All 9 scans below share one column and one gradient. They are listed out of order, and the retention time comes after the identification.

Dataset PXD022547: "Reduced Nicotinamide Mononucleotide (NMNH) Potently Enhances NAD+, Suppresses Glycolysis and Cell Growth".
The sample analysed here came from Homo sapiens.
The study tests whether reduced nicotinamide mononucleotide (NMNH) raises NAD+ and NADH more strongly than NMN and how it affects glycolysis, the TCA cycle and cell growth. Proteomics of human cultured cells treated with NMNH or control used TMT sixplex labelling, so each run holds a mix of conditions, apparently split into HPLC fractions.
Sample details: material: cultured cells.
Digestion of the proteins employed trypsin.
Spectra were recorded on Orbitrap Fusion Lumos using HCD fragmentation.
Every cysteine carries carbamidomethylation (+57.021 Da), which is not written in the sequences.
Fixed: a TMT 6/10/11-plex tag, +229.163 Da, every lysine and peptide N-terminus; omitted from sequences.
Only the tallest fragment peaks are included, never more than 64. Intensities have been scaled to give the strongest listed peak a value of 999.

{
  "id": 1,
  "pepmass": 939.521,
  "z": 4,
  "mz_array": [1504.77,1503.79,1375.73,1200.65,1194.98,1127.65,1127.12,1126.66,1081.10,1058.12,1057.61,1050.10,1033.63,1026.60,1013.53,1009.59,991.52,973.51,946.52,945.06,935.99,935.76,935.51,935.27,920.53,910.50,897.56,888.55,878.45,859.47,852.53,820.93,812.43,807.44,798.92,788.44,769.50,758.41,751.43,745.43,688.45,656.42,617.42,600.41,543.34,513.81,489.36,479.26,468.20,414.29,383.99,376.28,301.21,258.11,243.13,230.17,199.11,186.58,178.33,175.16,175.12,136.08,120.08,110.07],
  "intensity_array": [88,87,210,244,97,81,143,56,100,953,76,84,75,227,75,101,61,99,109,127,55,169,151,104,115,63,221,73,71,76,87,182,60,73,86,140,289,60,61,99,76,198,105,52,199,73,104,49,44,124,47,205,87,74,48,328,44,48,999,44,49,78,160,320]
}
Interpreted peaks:
* 110.07 = imm H
* 120.08 = imm F
* 230.17 = whole tag
* 243.13 = IE internal
* 258.11 = QE internal
* 301.21 = b1
* 376.28 = y1
* 414.29 = b2
* 489.36 = y2
* 543.34 = b3
* 617.42 = y3
* 656.42 = b4
* 688.45 = y4
* 751.43 = y16+++
* 769.50 = b5
* 812.43 = b12-NH3++
* 820.93 = b12++
* 852.53 = y11++
* 897.56 = b6
* 910.50 = y20+++
* 920.53 = y6
* 935.27 = prec-NH3++++
* 945.06 = y13++
* 1009.59 = y14++
* 1026.60 = b7
* 1033.63 = y7
* 1058.12 = y15++
* 1126.66 = y16++
* 1375.73 = b10
* 1503.79 = b11
Putative peptide: AIELLQEFSDQHPENAAEIKLTMAQLK (prob. 99%)
Recorded at 96.7 min

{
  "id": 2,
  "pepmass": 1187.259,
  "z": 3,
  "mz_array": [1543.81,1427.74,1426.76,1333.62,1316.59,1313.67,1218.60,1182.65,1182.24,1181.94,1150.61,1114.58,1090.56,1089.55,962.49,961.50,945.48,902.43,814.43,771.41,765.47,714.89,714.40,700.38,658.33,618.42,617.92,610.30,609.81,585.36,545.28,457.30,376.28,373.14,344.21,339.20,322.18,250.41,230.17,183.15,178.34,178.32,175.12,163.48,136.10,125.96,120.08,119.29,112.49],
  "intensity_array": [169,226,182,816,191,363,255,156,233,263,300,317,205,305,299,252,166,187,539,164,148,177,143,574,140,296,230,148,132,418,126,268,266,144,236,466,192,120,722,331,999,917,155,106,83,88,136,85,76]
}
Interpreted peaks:
* 120.08 = imm F
* 175.12 = y1
* 230.17 = whole tag
* 339.20 = PIQ internal
* 344.21 = b1
* 373.14 = QED internal
* 457.30 = b2
* 585.36 = b3
* 700.38 = b4
* 814.43 = b5
* 961.50 = b6
* 962.49 = b6 iso1
* 1089.55 = b7
* 1150.61 = y7
* 1218.60 = b8
* 1313.67 = y8
* 1316.59 = b9-NH3
* 1333.62 = b9
* 1426.76 = y9
Putative peptide: NLQDNFQEDPIQMSMIIYSCLKEER (prob. 99%)
Recorded at 103.7 min

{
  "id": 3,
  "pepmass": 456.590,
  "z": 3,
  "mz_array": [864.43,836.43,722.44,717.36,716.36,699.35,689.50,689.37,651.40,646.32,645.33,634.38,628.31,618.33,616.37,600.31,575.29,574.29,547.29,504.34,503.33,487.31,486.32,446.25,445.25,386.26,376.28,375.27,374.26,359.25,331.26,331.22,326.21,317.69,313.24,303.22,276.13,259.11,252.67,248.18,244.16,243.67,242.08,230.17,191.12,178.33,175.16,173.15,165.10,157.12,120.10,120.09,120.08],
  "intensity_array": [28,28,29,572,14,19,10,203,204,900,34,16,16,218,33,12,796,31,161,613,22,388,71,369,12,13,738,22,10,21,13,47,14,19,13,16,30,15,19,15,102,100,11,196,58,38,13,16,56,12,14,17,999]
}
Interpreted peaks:
* 120.08 = imm F
* 230.17 = whole tag
* 244.16 = y2-NH3++
* 252.67 = y2++
* 276.13 = FQ internal
* 303.22 = a1
* 317.69 = y3-NH3++
* 326.21 = y3++
* 331.22 = b1
* 359.25 = y1-NH3
* 376.28 = y1
* 446.25 = b2
* 486.32 = y2-H2O
* 487.31 = y2-NH3
* 504.34 = y2
* 547.29 = a3
* 575.29 = b3
* 618.33 = a4
* 628.31 = b4-H2O
* 634.38 = y3-NH3
* 646.32 = b4
* 651.40 = y3
* 689.37 = a5
* 699.35 = b5-H2O
* 717.36 = b5
* 722.44 = y4
* 836.43 = a6
* 864.43 = b6
Putative peptide: TDEAAFQK (prob. 99%)
Recorded at 37.1 min

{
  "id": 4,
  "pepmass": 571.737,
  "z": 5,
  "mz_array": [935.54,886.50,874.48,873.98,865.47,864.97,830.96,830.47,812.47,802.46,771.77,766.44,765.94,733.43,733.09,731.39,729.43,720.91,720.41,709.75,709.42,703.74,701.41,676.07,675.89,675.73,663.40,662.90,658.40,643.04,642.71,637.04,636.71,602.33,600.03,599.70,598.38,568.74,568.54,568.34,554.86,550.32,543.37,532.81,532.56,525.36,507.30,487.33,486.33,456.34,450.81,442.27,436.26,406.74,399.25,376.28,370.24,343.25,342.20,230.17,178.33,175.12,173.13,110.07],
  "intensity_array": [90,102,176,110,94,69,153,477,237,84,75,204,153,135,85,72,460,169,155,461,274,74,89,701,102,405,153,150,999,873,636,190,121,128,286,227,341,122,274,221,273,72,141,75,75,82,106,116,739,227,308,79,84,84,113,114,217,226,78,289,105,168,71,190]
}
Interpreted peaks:
* 110.07 = imm H
* 175.12 = y1
* 230.17 = whole tag
* 343.25 = b1
* 370.24 = y8+++
* 399.25 = y9+++
* 442.27 = y10+++
* 450.81 = y6++
* 456.34 = b2
* 525.36 = b3-H2O
* 543.37 = b3
* 554.86 = y8++
* 568.34 = prec-NH3^5
* 568.54 = prec-NH3^5 iso1
* 568.74 = prec-NH3^5 iso2
* 598.38 = y9++
* 599.70 = y12+++
* 600.03 = y12+++ iso1
* 602.33 = EKD internal
* 642.71 = y13+++
* 643.04 = y13+++ iso1
* 658.40 = b4
* 662.90 = y10++
* 663.40 = y10++ iso1
* 675.73 = y14+++
* 676.07 = y14+++ iso1
* 709.42 = y15+++
* 709.75 = y15+++ iso1
* 720.41 = y11++
* 720.91 = y11++ iso1
* 729.43 = b5
* 733.09 = y16+++
* 733.43 = y16+++ iso1
* 765.94 = b10++
* 766.44 = b10++ iso1
* 812.47 = b6-H2O
* 830.47 = b6
* 864.97 = b12-H2O++
* 865.47 = b12-H2O++ iso1
* 873.98 = b12++
* 874.48 = b12++ iso1
Putative peptide: LLSDATVEKDESHAGKVVLR (prob. 99%)
Recorded at 51.0 min

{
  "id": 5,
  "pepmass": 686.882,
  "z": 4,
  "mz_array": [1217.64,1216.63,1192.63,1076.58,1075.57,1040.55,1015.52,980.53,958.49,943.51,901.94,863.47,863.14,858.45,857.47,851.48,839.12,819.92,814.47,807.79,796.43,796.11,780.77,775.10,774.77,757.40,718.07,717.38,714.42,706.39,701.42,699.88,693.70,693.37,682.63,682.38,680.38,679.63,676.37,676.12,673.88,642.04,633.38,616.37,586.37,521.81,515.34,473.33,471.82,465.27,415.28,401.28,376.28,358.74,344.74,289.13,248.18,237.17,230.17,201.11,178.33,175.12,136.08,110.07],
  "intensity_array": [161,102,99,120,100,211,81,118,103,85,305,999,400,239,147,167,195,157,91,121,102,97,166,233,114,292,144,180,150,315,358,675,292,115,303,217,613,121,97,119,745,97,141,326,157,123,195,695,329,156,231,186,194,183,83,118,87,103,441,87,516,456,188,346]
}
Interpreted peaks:
* 136.08 = imm Y
* 175.12 = y1
* 230.17 = whole tag
* 289.13 = y2-NH3
* 358.74 = b2++
* 415.28 = b3++
* 471.82 = b4++
* 515.34 = b5++
* 616.37 = b7++
* 642.04 = b11+++
* 673.88 = b8++
* 680.38 = b12+++
* 682.38 = prec-H2O++++
* 682.63 = prec-NH3++++
* 699.88 = y10++
* 706.39 = y6
* 718.07 = b13+++
* 757.40 = y11++
* 780.77 = b15+++
* 796.11 = y17+++
* 857.47 = b17+++
* 901.94 = y14++
* 958.49 = y15++
Putative peptide: EKILSSDDYGKDLTSVMR (prob. 99%)
Recorded at 61.9 min

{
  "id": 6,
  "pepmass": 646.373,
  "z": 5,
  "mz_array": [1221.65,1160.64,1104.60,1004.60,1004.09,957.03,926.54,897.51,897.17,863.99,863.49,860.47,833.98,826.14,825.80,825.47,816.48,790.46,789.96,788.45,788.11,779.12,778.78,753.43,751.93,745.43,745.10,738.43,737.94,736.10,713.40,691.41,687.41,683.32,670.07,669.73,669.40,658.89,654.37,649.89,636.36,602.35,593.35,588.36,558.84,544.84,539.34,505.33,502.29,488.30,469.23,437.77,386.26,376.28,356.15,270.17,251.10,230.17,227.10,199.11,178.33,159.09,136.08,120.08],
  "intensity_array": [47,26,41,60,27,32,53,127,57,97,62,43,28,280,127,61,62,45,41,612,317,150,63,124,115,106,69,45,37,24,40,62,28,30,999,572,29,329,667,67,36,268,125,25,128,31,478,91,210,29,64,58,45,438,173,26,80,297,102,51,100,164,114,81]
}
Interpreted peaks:
* 120.08 = imm F
* 136.08 = imm Y
* 159.09 = imm W
* 199.11 = PE-CO internal
* 227.10 = PE internal
* 230.17 = whole tag
* 270.17 = y2++
* 356.15 = PEE internal
* 376.28 = y1
* 437.77 = b4++
* 469.23 = PEEL internal
* 502.29 = b5++
* 505.33 = FK internal
* 539.34 = y2
* 558.84 = b6++
* 593.35 = b7-H2O++
* 602.35 = b7++
* 636.36 = y3-H2O
* 649.89 = b8-H2O++
* 654.37 = y3
* 658.89 = b8++
* 669.73 = b11+++
* 670.07 = b11+++ iso1
* 683.32 = PEELVD internal
* 691.41 = WFK internal
* 713.40 = KPEE internal
* 745.10 = b13+++
* 745.43 = b13+++ iso1
* 751.93 = b9++
* 753.43 = y4
* 788.11 = b14+++
* 788.45 = b14+++ iso1
* 789.96 = y9++
* 790.46 = y9++ iso1
* 825.47 = b10++
* 825.80 = b15+++
* 826.14 = b15+++ iso1
* 863.49 = y10++
* 863.99 = y10++ iso1
* 897.17 = b17+++
* 897.51 = b17+++ iso1
* 1004.09 = b11++
* 1004.60 = b11++ iso1
* 1221.65 = y8
Putative peptide: SAEKEISLWFKPEELVDYK (prob. 99%)
Recorded at 85.0 min

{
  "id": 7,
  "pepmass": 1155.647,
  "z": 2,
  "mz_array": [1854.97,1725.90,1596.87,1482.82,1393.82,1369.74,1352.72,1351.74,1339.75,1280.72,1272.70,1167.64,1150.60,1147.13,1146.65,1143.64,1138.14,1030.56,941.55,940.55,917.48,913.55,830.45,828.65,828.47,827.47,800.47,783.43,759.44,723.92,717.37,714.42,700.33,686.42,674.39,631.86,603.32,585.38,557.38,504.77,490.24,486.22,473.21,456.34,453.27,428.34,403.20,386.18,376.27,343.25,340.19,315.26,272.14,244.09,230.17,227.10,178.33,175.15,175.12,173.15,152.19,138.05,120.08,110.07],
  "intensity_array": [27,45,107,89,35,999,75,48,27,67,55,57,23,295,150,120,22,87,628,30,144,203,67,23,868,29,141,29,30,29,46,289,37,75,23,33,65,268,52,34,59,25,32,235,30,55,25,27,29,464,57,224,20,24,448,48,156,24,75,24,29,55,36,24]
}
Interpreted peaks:
* 175.12 = y1
* 227.10 = PE internal
* 230.17 = whole tag
* 272.14 = y2-NH3
* 315.26 = a1
* 340.19 = IPE internal
* 343.25 = b1
* 386.18 = y3-NH3
* 403.20 = y3
* 428.34 = a2
* 453.27 = IPEL internal
* 456.34 = b2
* 473.21 = y4-NH3
* 486.22 = IEEN internal
* 490.24 = y4
* 557.38 = a3
* 585.38 = b3
* 603.32 = y5
* 686.42 = a4
* 714.42 = b4
* 717.37 = y6
* 800.47 = a5
* 828.47 = b5
* 830.45 = y7
* 913.55 = a6
* 917.48 = y8
* 941.55 = b6
* 1030.56 = y9
* 1143.64 = y10
* 1146.65 = prec-H2O++
* 1147.13 = prec-NH3++
* 1167.64 = b8
* 1272.70 = y11
* 1280.72 = b9
* 1351.74 = y12-H2O
* 1352.72 = y12-NH3
* 1369.74 = y12
* 1393.82 = b10
* 1482.82 = y13
* 1596.87 = y14
* 1725.90 = y15
* 1854.97 = y16
Putative peptide: IIEENIPELLSLNLSNNR (prob. 99%)
Recorded at 100.9 min

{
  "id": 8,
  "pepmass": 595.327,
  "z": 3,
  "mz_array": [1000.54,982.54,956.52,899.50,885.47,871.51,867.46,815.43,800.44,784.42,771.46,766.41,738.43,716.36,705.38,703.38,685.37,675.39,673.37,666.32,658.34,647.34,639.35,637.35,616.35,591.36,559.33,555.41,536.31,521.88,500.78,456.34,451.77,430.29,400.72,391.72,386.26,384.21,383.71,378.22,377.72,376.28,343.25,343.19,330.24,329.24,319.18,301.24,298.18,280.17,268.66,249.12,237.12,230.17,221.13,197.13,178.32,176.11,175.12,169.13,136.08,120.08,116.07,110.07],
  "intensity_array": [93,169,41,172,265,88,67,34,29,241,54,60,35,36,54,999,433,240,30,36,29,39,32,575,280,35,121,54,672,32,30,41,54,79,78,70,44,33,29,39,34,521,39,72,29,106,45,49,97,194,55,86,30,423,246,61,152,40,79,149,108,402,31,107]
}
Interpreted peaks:
* 120.08 = imm F
* 169.13 = PV-CO internal
* 197.13 = PV internal
* 221.13 = TF-CO internal
* 230.17 = whole tag
* 249.12 = TF internal
* 268.66 = y2++
* 280.17 = PVT-H2O internal
* 298.18 = PVT internal
* 301.24 = a1
* 319.18 = y3++
* 329.24 = b1
* 376.28 = y1
* 383.71 = y4-H2O++
* 430.29 = b2
* 536.31 = y2
* 559.33 = b3
* 616.35 = b4
* 637.35 = y3
* 675.39 = a5
* 685.37 = b5-H2O
* 703.38 = b5
* 766.41 = y4-H2O
* 784.42 = y4
* 800.44 = b6
* 867.46 = y5-H2O
* 871.51 = a7
* 885.47 = y5
* 899.50 = b7
* 982.54 = b8-H2O
* 1000.54 = b8
Putative peptide: VTEGSPVTFTCK (prob. 99%)
Recorded at 53.6 min

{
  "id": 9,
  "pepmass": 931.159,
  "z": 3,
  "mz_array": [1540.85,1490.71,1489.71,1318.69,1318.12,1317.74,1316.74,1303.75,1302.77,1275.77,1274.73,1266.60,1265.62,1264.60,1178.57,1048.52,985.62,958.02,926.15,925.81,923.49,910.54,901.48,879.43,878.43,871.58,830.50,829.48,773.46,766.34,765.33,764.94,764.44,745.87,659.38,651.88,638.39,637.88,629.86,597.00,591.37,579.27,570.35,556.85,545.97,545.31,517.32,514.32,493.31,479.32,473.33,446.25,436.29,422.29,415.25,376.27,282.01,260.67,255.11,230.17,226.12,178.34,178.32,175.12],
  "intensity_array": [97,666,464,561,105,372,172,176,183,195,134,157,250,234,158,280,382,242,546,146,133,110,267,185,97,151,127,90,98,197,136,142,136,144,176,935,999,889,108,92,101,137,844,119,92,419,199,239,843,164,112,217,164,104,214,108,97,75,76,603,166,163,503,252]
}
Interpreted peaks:
* 175.12 = y1
* 230.17 = whole tag
* 415.25 = b2
* 436.29 = b4++
* 493.31 = b5++
* 514.32 = b3
* 570.35 = b7++
* 579.27 = y4
* 651.88 = b8++
* 764.44 = b10++
* 764.94 = b10++ iso1
* 765.33 = y6
* 871.58 = b4
* 878.43 = y7
* 985.62 = b5
* 1048.52 = y9
* 1264.60 = y11
* 1302.77 = b8
* 1489.71 = y13
* 1490.71 = y13 iso1
Putative peptide: GQVKNPGYPQSEGLLGECMIR (prob. 99%)
Recorded at 59.1 min